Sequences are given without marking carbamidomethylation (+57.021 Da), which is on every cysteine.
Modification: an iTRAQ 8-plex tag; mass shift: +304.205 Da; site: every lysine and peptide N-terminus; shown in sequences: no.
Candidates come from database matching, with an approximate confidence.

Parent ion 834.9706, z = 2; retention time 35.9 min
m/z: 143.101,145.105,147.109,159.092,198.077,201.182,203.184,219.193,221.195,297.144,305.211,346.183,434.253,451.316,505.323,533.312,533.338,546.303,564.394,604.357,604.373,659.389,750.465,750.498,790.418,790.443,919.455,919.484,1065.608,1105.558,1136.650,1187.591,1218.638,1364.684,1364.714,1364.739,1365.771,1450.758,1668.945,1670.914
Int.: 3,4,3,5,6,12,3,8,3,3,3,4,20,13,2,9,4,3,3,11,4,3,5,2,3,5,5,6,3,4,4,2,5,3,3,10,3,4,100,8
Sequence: EVAWEWLK (99%)
Molecular formula: C66[13C]14H121N17[15N]2O19
Calculated mass: 1667.9497 Da
Share of listed intensity explained: 64%
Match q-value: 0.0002
Protein's organism: Arachis hypogaea
Fragment ions: immonium W = 159.092, whole tag = 305.211, b1+ = 434.253, y1+ = 451.316, a2+ = 505.323, y5++ = 533.312, y2+ = 564.394, b3+ = 604.357, b4+ = 790.443, b5+ = 919.484, y5+ = 1065.608, b6+ = 1105.558, y6+ = 1136.650, b7+ = 1218.638, parent+ = 1668.945

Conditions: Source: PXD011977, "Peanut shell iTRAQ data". Sample organism: Arachis hypogaea. Sample conditions: run type: fraction series; material: shell; extract: high-pH reversed-phase peptide fraction; itraq channels: mixed treatment conditions. Protease used: trypsin. Measurements were performed with TripleTOF 5600 as the instrument.